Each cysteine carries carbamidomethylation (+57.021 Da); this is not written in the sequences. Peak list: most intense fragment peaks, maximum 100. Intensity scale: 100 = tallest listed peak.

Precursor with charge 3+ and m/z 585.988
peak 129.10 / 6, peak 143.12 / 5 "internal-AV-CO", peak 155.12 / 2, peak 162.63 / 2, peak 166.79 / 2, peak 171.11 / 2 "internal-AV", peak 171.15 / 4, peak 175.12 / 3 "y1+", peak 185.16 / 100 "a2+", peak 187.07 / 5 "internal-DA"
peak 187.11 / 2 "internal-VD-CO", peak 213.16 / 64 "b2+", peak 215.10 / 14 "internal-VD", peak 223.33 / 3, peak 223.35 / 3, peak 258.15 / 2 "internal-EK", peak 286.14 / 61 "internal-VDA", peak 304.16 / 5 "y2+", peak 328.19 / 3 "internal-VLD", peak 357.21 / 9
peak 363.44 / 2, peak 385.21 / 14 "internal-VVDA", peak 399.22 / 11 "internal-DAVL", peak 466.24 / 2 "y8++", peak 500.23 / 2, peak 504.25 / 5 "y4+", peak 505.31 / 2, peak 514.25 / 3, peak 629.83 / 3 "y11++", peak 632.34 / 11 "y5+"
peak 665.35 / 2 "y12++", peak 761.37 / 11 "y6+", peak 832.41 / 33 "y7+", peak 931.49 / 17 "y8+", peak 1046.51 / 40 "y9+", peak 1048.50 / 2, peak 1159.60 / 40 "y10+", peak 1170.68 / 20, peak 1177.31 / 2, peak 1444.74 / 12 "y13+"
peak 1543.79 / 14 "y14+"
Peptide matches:
- LVVDAVLDVAEKAEER, 0.99
Modified residues: none
Theoretical neutral mass: 1754.9414 Da
Bonds covered: 13 of 15
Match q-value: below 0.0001
Precursor neutral mass: 1754.942 Da
Residues the ladder does not order: L1-V2, A13-E14

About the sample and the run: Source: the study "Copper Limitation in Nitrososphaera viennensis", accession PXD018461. This one is from Nitrososphaera viennensis EN76. Recorded for this sample: strain: EN76; material: cells; treatment: copper limitation (TETA chelator); time: 13 days; extract: TRIzol protein extract. Proteolysis: trypsin. Analysis was carried out on Q Exactive Plus. Peaks come from MaxQuant's processed lists, in which most multiply charged fragments are given as 1+.